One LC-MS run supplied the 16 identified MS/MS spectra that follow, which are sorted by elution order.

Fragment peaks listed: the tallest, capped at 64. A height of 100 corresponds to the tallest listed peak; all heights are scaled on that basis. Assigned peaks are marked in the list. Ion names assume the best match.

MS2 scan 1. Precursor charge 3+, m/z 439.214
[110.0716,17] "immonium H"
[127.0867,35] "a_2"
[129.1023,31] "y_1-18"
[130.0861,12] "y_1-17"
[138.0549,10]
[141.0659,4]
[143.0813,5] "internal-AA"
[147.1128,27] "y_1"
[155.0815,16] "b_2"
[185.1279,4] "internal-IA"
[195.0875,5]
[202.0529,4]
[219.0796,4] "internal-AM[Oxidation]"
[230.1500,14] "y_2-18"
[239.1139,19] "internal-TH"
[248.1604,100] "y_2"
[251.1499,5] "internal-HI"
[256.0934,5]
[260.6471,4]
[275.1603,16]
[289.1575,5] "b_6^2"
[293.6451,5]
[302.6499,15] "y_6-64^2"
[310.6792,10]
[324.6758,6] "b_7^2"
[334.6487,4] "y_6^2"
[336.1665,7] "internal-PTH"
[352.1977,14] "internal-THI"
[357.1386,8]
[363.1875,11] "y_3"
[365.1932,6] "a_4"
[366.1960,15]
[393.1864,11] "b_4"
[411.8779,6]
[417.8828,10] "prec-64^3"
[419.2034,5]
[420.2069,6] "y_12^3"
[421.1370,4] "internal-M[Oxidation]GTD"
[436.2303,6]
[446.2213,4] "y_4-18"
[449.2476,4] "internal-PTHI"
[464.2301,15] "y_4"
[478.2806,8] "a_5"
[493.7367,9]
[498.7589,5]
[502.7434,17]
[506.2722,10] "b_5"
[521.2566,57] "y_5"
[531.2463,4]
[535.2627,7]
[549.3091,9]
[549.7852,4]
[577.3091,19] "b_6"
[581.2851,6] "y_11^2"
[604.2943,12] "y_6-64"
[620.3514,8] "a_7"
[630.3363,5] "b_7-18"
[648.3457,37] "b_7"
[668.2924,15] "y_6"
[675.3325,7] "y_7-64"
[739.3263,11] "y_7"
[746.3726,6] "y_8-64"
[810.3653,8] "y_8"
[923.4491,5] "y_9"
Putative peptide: GPTHIAAM[Oxidation]GTDTK (confidence 99%)
Modified residues: oxidation on M8; Protein: Iminosuccinate reductase (bhcD, A1B8Z0); Location: 212-224; Residues the ladder does not order: T3-H4

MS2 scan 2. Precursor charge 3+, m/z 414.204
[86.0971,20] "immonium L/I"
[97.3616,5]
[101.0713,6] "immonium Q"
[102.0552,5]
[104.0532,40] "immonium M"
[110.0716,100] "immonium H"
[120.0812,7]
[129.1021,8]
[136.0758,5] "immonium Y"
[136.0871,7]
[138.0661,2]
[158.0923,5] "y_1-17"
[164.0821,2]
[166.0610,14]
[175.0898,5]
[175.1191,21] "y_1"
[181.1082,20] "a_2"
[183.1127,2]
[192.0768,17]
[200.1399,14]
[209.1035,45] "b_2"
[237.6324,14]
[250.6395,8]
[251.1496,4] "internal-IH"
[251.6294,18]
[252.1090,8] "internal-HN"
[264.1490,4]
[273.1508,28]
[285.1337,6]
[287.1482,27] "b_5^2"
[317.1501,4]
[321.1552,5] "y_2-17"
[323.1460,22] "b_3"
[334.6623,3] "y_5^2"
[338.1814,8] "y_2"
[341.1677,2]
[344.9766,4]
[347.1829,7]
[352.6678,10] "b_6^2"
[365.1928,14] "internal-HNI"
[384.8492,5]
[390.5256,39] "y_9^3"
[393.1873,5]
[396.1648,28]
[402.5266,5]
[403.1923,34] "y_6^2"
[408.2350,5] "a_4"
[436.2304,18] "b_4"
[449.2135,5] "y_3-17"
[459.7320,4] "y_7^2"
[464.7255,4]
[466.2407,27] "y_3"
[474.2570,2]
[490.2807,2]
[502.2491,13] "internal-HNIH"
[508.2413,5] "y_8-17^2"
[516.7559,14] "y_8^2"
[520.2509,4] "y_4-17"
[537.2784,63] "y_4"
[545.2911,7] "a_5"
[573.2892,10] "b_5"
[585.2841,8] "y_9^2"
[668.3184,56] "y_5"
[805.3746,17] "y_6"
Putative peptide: AHNIHMAQYR (confidence 99%)
Modified residues: none; Protein: Beta-lactamase domain protein (Pden_4706, A1BB73); Location: 243-252; Residues the ladder does not order: none

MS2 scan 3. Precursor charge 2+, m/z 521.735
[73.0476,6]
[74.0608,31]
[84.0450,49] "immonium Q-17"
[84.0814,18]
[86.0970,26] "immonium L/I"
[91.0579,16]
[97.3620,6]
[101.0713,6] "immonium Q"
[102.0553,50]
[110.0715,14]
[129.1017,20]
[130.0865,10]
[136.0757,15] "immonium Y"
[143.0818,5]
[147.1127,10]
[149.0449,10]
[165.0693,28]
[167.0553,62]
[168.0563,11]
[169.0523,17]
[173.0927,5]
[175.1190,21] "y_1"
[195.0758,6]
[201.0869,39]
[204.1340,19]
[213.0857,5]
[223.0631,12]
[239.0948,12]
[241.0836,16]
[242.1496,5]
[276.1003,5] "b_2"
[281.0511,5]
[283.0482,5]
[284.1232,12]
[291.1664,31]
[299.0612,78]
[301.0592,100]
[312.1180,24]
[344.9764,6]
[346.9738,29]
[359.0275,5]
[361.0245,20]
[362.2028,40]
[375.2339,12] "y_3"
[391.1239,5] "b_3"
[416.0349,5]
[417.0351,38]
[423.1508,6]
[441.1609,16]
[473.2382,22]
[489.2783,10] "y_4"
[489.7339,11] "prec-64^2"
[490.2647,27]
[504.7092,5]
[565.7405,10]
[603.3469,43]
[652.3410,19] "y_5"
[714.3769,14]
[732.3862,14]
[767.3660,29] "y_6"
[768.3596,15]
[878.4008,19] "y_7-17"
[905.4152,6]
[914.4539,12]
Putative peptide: M[Oxidation]QDYNSIR (confidence 90%)
Modified residues: oxidation on M1; Protein: Bax inhibitor-1/YccA family protein (Pden_1390, A1B1U7); Location: 1-8; Residues the ladder does not order: M1-Q2, S6-I7

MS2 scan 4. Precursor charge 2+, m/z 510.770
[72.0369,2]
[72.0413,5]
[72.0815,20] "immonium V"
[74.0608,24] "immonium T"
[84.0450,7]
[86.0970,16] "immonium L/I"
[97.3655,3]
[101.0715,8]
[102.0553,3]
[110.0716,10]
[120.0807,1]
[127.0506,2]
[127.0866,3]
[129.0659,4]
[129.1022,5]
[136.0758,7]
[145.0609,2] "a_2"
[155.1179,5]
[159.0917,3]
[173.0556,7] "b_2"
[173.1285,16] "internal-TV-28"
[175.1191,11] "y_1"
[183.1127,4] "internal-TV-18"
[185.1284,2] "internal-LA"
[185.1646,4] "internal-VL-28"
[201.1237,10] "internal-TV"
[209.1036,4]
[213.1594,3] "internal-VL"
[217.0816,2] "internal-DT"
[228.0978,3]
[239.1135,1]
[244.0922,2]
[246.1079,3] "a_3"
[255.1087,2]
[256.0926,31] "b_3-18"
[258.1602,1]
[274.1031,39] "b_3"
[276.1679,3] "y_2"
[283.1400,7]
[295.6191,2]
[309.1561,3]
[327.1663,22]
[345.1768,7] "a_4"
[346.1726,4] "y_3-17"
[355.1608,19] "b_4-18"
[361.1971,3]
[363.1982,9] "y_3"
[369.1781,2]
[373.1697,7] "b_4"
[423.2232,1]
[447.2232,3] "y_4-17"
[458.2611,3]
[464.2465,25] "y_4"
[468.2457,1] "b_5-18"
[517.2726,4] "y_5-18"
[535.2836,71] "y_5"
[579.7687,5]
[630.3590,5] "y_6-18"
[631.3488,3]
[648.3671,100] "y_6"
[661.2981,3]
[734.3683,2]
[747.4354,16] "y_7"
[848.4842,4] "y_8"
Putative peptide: GDTVLATSTR (confidence 99%)
Modified residues: none; Protein: Aconitase (Pden_4567, A1BAT6); Location: 854-863; Residues the ladder does not order: G1-D2

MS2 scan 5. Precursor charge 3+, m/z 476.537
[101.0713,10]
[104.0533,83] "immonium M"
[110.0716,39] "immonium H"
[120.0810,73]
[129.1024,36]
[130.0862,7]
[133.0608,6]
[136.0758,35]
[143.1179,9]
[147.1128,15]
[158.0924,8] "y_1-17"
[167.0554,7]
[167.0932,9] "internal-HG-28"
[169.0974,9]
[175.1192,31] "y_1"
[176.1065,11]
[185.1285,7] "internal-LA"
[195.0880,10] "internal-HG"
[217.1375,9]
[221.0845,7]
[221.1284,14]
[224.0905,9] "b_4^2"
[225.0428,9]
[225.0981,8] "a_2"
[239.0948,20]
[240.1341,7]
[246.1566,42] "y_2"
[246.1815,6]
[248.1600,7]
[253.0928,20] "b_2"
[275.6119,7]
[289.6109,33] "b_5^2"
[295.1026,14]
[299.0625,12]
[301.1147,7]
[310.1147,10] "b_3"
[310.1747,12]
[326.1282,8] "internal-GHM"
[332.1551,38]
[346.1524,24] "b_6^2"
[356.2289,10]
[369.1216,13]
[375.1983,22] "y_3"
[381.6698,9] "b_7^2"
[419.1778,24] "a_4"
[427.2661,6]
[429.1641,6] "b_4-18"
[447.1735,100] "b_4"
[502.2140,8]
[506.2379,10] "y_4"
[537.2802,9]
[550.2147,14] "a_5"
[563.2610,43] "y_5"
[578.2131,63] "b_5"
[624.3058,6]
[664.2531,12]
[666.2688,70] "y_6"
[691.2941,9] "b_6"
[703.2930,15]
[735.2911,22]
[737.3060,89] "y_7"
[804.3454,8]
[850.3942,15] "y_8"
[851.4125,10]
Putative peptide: DHGHMLACGMEAR (confidence 90%)
Protein: Pyruvate dehydrogenase E1 component subunit alpha (pdhA, A1B8W4); Location: 78-90

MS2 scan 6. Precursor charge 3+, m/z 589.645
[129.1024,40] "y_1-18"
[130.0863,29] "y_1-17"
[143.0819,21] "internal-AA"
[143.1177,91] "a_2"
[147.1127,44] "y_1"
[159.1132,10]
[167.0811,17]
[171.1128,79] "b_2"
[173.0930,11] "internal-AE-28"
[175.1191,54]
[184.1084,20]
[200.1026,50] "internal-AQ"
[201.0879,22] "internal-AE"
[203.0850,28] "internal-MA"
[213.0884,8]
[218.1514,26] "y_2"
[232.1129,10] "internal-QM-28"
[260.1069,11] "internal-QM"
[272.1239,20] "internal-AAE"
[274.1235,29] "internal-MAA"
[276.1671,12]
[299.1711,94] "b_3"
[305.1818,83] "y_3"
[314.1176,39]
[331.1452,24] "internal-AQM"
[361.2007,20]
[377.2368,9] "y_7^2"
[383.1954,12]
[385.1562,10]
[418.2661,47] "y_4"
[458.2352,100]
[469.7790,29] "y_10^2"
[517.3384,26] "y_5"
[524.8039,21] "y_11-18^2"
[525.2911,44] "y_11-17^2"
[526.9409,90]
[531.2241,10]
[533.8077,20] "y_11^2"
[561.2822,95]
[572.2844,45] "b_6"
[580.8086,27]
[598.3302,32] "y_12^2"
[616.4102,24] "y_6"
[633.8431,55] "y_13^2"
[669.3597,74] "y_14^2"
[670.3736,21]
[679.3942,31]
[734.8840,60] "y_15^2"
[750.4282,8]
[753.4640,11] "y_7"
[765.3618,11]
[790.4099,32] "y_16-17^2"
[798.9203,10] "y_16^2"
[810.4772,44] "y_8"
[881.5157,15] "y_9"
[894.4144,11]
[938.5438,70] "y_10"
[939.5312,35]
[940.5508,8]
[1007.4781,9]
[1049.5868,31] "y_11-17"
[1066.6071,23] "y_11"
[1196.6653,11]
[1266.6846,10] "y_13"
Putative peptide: VAQMAAEQGAGHVVISAK (confidence 99%)
Modified residues: none; Protein: Ribosome-binding ATPase YchF (ychF, A1AYV4); Location: 224-241; Residues the ladder does not order: V1-A2

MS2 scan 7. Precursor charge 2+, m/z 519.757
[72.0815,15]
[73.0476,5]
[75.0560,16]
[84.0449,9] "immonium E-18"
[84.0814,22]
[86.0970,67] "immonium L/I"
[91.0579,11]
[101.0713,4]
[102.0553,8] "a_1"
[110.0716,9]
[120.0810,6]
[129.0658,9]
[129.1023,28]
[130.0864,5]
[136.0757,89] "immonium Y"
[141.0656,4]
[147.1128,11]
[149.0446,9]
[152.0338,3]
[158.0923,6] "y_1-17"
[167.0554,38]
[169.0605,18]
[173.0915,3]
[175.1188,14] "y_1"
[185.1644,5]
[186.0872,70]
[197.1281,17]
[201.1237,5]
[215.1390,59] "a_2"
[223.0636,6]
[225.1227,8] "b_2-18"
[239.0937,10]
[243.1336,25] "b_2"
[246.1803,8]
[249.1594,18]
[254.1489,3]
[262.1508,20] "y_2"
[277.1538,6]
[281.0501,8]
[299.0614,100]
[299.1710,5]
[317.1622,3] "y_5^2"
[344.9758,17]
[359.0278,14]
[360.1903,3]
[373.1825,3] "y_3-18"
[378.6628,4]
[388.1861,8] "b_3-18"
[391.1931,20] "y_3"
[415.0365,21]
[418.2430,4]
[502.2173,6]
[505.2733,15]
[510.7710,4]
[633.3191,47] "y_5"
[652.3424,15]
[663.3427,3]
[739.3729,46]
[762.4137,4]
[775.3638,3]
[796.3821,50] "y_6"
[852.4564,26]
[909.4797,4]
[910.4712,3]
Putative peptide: ELYLEESR (confidence 99%)
Modified residues: none; Protein: Probable branched-chain-amino-acid aminotransferase (Pden_0798, A1B066); Location: 275-282; Residues the ladder does not order: E1-L2, L4-E5
Probably mixed in: GQISFSAATR, 2+, precursor 519.27. Ions: b_2 (186.0872); b_3 (299.1710); y_4 (418.2430); y_5 (505.2733); y_6 (652.3424); y_7 (739.3729); y_8 (852.4564)

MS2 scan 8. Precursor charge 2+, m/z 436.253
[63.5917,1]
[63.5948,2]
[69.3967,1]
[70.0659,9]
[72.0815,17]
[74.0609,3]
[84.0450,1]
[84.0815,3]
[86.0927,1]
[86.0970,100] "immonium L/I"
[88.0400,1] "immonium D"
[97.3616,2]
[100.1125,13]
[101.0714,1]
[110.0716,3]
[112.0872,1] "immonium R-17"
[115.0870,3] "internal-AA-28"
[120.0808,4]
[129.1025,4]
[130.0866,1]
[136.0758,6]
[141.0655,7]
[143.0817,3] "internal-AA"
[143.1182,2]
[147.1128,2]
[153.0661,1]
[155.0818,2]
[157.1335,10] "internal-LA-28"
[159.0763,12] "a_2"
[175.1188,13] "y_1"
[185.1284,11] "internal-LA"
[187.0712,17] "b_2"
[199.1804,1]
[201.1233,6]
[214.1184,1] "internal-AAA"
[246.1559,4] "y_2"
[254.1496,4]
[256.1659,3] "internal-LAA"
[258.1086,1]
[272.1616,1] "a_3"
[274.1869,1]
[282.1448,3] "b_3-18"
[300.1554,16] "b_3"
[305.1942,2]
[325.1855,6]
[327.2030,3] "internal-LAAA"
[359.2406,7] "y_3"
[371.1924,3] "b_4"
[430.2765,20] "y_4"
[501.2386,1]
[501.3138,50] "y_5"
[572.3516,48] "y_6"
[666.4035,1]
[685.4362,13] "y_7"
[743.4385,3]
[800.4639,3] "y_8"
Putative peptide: ADLAAALAR (confidence 99%)
Modified residues: none; Protein: Ribonuclease P protein component (rnpA, A1B0E0); Location: 131-139; Residues the ladder does not order: none

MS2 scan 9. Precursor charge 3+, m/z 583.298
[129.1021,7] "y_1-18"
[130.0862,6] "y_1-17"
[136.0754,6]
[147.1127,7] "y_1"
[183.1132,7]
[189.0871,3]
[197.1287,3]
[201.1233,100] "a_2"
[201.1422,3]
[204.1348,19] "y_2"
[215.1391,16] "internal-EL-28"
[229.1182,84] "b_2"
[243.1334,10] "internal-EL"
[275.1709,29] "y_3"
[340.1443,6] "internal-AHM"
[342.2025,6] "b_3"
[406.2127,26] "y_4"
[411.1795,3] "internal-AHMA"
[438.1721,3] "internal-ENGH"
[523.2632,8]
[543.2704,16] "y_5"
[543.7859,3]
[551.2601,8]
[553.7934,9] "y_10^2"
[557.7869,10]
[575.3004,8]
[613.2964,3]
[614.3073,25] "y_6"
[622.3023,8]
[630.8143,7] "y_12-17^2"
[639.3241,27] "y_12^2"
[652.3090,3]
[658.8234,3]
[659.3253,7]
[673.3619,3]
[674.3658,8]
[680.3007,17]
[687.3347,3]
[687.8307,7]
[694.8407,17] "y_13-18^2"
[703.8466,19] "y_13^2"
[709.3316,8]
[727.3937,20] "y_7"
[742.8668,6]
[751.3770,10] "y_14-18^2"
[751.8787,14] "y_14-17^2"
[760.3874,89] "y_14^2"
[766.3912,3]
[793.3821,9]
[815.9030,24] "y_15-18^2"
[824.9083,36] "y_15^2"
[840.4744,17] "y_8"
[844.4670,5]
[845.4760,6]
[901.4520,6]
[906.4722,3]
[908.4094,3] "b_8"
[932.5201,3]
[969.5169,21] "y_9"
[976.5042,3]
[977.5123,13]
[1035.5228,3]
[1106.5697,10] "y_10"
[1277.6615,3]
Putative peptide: VELENGHEIIAHMAGK (confidence 99%)
Modified residues: none; Protein: Translation initiation factor IF-1 (infA, A1B2Z3); Location: 24-39; Residues the ladder does not order: N5-G6

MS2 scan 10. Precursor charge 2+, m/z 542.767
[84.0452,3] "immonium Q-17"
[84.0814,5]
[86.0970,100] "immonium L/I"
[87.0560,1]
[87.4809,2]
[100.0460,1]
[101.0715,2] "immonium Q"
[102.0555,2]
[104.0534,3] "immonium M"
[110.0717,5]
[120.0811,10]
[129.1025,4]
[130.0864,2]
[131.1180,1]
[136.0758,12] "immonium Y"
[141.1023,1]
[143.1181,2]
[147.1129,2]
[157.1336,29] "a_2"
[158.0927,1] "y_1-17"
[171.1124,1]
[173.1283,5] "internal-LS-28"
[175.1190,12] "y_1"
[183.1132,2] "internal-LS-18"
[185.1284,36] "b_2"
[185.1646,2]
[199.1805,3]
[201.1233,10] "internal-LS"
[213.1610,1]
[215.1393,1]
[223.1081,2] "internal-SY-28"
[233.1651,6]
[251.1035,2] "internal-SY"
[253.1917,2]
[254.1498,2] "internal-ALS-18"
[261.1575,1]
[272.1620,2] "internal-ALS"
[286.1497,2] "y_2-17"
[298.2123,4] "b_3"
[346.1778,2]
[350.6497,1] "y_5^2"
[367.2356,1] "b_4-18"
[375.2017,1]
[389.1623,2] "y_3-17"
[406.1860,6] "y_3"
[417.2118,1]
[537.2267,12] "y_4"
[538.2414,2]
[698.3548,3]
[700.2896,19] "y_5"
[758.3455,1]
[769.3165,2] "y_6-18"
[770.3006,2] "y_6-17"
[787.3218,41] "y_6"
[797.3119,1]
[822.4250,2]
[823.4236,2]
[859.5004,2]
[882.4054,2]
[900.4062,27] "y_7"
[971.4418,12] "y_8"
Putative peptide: LALSYMCQR (confidence 90%)
Protein: Uncharacterized protein (Pden_2204, A1B452); Location: 101-109

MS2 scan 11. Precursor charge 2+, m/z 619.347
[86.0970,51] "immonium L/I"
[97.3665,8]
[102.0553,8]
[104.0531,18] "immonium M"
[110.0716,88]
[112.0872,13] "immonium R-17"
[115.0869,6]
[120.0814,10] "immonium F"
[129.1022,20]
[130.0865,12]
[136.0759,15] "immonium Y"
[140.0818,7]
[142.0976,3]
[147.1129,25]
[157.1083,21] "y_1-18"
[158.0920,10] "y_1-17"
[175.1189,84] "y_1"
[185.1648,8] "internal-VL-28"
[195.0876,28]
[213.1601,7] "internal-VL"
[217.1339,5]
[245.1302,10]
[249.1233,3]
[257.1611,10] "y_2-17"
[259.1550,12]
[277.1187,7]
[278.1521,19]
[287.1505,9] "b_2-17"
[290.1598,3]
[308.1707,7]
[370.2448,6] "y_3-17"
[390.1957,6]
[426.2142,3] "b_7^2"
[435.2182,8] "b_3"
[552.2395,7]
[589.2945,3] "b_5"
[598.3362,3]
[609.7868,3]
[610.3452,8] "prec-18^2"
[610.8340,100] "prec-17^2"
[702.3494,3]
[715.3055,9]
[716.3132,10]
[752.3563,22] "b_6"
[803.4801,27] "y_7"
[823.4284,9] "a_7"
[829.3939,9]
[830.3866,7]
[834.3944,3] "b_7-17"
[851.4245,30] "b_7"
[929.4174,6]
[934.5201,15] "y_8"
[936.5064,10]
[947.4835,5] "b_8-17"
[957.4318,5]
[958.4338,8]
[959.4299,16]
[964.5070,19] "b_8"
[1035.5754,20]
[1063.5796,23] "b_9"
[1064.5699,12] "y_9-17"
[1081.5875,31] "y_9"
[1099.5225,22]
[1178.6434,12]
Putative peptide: RFMPGYVLVR (confidence 99%)
Modified residues: none; Protein: Transcription termination/antitermination protein NusG (nusG, A1B010); Location: 59-68; Residues the ladder does not order: P4-G5
Probably mixed in: HGIEDYLEMK, 2+, precursor 617.79. Ions: y_1 (147.1129); b_2 (195.0876); y_2 (278.1521); b_3 (308.1707); b_5 (552.2395); b_6 (715.3055); b_8 (957.4318)

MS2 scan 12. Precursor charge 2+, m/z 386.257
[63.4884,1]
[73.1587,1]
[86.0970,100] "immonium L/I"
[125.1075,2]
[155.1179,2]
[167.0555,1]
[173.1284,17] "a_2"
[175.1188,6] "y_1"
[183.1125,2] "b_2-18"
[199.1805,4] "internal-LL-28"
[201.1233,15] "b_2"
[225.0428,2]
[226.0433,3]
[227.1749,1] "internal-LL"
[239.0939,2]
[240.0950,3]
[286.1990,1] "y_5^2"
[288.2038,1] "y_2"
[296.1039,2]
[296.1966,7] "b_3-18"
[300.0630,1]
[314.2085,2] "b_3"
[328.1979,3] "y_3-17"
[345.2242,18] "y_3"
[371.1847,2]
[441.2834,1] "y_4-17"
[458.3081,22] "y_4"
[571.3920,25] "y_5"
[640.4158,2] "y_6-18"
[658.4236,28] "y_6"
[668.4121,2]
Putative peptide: LSLLGLR (confidence 99%)
Modified residues: none; Protein: UDP-N-acetylmuramoyl-L-alanyl-D-glutamate--2,6-diaminopimelate ligase (murE, A1AZK4); Location: 3-9; Residues the ladder does not order: none

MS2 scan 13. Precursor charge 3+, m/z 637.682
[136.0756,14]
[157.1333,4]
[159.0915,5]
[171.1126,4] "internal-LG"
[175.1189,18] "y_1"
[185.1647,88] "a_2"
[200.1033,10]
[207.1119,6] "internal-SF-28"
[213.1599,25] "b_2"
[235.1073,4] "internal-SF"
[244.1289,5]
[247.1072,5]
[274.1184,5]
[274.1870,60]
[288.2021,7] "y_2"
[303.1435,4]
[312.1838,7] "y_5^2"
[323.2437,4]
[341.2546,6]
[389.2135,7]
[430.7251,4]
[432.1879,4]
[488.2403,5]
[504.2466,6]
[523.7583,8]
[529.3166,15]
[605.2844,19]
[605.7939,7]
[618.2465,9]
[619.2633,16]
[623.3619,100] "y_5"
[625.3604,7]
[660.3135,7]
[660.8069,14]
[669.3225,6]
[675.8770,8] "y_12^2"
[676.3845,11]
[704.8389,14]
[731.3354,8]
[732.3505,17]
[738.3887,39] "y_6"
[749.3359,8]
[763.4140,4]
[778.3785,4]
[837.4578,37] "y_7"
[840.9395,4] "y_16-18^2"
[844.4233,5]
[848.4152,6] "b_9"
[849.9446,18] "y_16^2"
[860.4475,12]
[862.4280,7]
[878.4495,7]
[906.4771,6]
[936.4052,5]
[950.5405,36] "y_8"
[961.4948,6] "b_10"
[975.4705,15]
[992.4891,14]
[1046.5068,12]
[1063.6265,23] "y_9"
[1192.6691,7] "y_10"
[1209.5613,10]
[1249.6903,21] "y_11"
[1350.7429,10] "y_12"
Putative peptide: VLGGSFTGELLVDPTHLR (confidence 99%)
Modified residues: none; Protein: Uncharacterized protein (Pden_1723, A1B2S6); Location: 65-82; Residues the ladder does not order: V1-L2, G3-F6, P14-H16
Probably mixed in: KLVGMFSDNFAQYADKIDDDVR, 4+, precursor 637.56. Ions: y_2 (274.1870); b_3 (341.2546); y_3 (389.2135); b_5 (529.3166); b_6 (676.3845); y_6 (732.3505); b_7 (763.4140); y_7 (860.4475); b_8 (878.4495); y_8 (975.4705); b_9 (992.4891); y_9 (1046.5068)

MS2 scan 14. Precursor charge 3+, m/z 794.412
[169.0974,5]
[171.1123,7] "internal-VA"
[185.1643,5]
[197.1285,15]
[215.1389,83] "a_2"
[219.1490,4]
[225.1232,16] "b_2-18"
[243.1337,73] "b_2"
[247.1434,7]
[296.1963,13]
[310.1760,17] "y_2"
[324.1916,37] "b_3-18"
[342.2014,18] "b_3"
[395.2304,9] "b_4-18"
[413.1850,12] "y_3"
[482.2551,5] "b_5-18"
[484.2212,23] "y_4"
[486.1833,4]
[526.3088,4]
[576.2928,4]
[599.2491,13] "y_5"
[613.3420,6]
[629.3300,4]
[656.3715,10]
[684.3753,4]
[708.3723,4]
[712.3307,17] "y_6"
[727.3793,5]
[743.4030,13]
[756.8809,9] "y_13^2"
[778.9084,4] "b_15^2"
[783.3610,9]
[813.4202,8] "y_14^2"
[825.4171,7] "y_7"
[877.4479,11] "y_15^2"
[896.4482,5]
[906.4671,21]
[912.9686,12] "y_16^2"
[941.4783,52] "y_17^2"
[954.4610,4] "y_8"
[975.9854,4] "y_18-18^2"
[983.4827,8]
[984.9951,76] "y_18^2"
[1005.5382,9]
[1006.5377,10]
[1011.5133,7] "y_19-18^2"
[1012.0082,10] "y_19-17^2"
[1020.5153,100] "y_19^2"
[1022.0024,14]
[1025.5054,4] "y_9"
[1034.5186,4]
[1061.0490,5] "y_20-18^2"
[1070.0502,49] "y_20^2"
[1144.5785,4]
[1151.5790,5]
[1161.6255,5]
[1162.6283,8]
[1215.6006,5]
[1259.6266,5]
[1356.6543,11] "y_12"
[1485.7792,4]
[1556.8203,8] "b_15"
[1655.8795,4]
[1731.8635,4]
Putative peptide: ELVASGAQLRPFSAEILDACYK (confidence 90%)
Protein: TRAP dicarboxylate transporter-DctP subunit (Pden_1563, A1B2B9); Location: 299-320

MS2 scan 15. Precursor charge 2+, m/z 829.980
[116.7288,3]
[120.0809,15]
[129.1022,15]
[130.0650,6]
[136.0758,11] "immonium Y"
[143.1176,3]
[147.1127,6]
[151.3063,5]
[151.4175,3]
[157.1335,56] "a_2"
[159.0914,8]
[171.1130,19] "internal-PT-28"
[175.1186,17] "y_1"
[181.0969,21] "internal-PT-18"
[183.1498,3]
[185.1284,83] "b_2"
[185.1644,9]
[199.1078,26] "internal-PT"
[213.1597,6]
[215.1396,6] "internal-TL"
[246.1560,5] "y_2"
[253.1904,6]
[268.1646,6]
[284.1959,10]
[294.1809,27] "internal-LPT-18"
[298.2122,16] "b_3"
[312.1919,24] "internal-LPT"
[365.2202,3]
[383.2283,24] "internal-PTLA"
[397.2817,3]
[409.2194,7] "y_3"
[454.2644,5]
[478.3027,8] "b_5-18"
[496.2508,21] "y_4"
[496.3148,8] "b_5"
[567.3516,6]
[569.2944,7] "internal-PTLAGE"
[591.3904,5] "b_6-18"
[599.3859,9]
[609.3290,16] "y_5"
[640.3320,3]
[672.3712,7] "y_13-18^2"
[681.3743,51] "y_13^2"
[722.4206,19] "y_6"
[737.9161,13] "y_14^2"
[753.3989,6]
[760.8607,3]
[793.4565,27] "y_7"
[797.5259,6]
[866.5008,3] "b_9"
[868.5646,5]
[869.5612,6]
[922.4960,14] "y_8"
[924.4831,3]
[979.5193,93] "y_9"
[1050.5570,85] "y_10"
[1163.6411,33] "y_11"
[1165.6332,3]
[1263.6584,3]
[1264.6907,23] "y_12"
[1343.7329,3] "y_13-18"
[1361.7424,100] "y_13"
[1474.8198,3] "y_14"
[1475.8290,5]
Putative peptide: AILPTLAGEALLSYAR (confidence 99%)
Modified residues: none; Protein: Transcriptional regulator, LysR family (Pden_1020, A1B0T7); Location: 60-75; Residues the ladder does not order: A1-I2

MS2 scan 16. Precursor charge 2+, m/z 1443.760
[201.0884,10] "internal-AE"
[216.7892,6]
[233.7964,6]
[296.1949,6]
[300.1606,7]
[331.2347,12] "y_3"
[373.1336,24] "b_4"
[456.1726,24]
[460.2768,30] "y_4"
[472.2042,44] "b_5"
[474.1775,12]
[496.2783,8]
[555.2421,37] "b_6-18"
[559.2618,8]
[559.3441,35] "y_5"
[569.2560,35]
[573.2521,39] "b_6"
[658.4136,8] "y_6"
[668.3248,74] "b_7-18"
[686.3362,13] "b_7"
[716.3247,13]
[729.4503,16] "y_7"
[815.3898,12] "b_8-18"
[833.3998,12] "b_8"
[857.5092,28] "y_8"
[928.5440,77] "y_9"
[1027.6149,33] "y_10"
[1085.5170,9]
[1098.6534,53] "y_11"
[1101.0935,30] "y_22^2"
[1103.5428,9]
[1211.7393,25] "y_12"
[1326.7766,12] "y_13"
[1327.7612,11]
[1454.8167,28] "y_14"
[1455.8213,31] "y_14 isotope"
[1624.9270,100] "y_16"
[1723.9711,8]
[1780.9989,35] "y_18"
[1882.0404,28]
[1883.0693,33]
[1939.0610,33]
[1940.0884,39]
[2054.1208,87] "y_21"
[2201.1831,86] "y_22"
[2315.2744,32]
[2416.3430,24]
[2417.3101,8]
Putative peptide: GDAEVTIFDGTGVGLQDLAVAQAVVELAK (confidence 99%)
Modified residues: none; Protein: Iminosuccinate reductase (bhcD, A1B8Z0); Location: 282-310; Residues the ladder does not order: G1-E4, D9-T11, G12-V13, G14-L15, L27-K29

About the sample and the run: The analysed material came from Paracoccus denitrificans SD1. Protease: trypsin. Which instrument and fragmentation? Orbitrap Exploris 480 and HCD.